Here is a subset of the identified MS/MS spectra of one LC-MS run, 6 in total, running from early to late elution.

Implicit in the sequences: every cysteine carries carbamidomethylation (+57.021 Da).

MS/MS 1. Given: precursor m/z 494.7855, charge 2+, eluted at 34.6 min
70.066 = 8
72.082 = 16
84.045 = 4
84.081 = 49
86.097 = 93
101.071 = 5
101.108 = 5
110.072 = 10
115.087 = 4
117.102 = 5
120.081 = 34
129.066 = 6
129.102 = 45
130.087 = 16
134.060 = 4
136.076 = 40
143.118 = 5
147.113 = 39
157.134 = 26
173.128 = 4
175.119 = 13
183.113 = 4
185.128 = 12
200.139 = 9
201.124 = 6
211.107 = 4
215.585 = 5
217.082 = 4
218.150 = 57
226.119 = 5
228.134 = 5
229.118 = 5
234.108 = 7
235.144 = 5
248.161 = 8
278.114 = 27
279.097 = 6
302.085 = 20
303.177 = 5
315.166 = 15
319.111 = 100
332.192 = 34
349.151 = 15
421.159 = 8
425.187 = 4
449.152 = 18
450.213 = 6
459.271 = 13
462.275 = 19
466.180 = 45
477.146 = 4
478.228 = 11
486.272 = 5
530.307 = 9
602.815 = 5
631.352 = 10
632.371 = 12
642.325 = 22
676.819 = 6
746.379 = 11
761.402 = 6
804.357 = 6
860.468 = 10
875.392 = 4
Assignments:
70.066 imm P
84.045 imm Q-NH3
84.081 imm K-NH3
86.097 imm L/I
101.071 imm Q
101.108 a1
120.081 imm F
129.102 y1-H2O
130.087 y1-NH3
147.113 y1
486.272 p-NH3++
632.371 y5
746.379 y6-NH3
860.468 y7
Best hit: KPMPQIFK - high
Share of listed intensity explained: 33% | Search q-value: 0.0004

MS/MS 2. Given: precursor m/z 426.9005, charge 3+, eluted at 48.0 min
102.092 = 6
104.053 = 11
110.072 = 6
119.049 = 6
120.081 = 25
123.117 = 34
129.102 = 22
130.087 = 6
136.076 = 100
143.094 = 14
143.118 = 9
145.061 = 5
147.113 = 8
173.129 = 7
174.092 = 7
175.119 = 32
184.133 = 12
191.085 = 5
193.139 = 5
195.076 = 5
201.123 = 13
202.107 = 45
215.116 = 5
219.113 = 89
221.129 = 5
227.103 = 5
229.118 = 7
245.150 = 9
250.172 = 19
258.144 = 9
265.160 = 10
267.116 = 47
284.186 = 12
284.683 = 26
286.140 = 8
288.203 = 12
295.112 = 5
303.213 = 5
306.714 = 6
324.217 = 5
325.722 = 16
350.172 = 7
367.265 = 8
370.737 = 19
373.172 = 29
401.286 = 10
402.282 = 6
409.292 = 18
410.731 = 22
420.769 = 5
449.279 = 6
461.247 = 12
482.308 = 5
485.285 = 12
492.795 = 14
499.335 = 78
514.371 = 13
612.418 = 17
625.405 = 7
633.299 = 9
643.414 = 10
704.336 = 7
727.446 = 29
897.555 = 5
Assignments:
104.053 imm M
136.076 imm Y
175.119 y1
250.172 y4++
258.144 SGI internal
267.116 a2
286.140 GID internal
295.112 b2
303.213 y2
306.714 y5++
373.172 SGID internal
402.282 y3
420.769 y7++
449.279 y8++
482.308 y4-NH3
492.795 y9++
499.335 y4
612.418 y5
727.446 y6
897.555 y8
Best hit: YMSGIDIPVKR - very high
Share of listed intensity explained: 42% | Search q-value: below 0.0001

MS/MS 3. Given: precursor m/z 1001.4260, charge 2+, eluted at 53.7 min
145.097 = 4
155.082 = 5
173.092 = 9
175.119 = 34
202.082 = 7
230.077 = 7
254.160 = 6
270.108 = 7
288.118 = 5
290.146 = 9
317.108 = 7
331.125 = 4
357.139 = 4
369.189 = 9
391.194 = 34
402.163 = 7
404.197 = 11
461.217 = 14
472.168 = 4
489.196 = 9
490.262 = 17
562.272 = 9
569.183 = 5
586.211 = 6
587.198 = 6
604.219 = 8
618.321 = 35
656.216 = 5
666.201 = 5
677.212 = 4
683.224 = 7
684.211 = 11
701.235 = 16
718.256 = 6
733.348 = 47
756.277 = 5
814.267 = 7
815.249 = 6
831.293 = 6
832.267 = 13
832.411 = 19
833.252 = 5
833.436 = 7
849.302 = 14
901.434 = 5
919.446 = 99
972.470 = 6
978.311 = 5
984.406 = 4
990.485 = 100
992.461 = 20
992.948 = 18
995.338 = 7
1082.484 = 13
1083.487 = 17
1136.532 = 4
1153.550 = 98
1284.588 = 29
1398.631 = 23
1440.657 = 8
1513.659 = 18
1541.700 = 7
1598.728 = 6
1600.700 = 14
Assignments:
145.097 a2
155.082 b2-H2O
173.092 b2
175.119 y1
202.082 NS internal
230.077 DN internal
270.108 b3-H2O
288.118 b3
290.146 y2
317.108 DNS internal
331.125 TDN internal
391.194 y3
402.163 b4
472.168 b5-NH3
489.196 b5
490.262 y4
586.211 b6-H2O
587.198 b6-NH3
604.219 b6
618.321 y5
701.235 b7-NH3
733.348 y6
831.293 b8-H2O
832.411 y7
849.302 b8
901.434 y8-H2O
919.446 y8
972.470 y9-H2O
990.485 y9
995.338 b9-NH3
1136.532 y10-NH3
1153.550 y10
1284.588 y11
1398.631 y12
1513.659 y13
1600.700 y14
Best hit: ATDNSDNMYASVDQVTDR - very high
Share of listed intensity explained: 76% | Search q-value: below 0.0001

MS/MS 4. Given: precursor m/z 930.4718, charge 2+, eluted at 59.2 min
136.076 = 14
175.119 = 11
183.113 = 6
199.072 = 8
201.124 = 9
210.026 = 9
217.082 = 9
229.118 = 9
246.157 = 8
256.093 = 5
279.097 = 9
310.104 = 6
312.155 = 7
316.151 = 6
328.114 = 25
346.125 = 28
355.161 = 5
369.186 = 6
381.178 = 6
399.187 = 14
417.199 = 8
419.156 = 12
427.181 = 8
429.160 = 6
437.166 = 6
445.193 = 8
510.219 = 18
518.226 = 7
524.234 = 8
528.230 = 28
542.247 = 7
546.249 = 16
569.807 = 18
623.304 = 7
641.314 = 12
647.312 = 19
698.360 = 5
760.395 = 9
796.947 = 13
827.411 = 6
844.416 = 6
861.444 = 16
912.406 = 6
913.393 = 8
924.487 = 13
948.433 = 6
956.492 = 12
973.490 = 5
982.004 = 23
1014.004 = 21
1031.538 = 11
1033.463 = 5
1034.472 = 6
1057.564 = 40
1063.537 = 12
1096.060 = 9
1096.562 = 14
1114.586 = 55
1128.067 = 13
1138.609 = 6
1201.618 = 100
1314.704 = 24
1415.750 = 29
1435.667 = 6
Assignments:
175.119 y1
183.113 VT-H2O internal
199.072 b2-H2O
201.124 VT internal
217.082 b2
229.118 EV internal
246.157 y2
316.151 SEV internal
328.114 b3-H2O
346.125 b3
417.199 a4
427.181 b4-H2O
445.193 b4
528.230 b5-H2O
641.314 b6-H2O
647.312 y6
760.395 y7
844.416 y8-NH3
861.444 y8
1057.564 y10
1114.586 y11
1201.618 y12
1415.750 y14
Best hit: ESEVTISGPVTITGNEAR - very high
Share of listed intensity explained: 53% | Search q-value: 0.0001

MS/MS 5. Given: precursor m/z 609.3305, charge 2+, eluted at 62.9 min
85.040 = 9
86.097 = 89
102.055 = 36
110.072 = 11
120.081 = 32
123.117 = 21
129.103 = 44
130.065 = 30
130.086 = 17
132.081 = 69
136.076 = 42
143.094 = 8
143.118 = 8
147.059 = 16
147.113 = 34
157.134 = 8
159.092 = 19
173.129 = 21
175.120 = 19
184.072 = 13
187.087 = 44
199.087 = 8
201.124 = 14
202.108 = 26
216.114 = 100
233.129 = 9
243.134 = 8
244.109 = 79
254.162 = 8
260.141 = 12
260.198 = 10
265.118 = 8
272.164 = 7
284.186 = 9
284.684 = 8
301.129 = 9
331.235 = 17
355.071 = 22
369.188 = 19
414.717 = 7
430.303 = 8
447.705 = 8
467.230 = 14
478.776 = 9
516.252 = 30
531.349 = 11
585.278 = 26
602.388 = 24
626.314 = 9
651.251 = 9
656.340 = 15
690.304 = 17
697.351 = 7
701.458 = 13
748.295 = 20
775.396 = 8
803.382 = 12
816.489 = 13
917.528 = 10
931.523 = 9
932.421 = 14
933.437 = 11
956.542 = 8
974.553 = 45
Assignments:
86.097 imm L/I
129.103 y1-H2O
130.086 y1-NH3
147.113 y1
159.092 imm W
216.114 a2
244.109 b2
260.198 y2
301.129 b3
331.235 y3
430.303 y4
478.776 y10-H2O++
531.349 y5
602.388 y6
701.458 y7
816.489 y8
917.528 y9
956.542 y10-H2O
974.553 y10
Best hit: GWGTDVATVALK - very high
Share of listed intensity explained: 42% | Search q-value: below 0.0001

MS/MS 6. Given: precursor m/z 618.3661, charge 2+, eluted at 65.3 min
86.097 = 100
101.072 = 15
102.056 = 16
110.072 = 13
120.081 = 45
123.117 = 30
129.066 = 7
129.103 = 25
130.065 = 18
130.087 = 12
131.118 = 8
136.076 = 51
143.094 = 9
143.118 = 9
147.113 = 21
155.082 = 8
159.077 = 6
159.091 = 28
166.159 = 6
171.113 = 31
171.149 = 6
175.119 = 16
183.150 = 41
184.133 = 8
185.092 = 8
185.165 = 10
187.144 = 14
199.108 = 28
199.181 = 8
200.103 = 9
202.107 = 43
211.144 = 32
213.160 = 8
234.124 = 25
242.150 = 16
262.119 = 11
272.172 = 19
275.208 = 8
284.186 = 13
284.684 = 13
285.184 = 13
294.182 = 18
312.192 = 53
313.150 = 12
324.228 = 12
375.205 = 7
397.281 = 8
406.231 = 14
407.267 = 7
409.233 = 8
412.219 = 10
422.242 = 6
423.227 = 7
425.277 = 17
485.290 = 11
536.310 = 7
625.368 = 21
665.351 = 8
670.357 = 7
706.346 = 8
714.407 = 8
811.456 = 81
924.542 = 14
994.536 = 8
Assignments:
86.097 imm L/I
102.056 imm E
129.103 y1-H2O
130.087 y1-NH3
147.113 y1
171.113 a2
199.108 b2
294.182 b3-H2O
312.192 b3
324.228 PIL internal
397.281 a4
406.231 y7++
407.267 b4-H2O
423.227 PPVE internal
425.277 b4
536.310 PPVEL internal
665.351 PPVELE internal
714.407 y6
811.456 y7
924.542 y8
Best hit: TPILPPVELEK - very high
Share of listed intensity explained: 42% | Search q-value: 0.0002

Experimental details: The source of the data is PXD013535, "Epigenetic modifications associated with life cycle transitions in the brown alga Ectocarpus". The sample was obtained from Ectocarpus siliculosus. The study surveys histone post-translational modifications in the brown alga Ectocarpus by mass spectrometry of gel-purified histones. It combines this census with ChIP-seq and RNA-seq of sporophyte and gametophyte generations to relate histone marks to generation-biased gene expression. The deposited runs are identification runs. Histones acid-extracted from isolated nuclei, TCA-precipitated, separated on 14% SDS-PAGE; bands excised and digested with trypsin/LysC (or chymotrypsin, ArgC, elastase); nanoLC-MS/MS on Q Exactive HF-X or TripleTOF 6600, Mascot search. The sample: strain: Ec32; material: histones from isolated nuclei; extract: acid-extracted histones, SDS-PAGE gel band, protease digest. Enzyme: trypsin. Mass spectrometer Q Exactive HF-X, fragmentation HCD.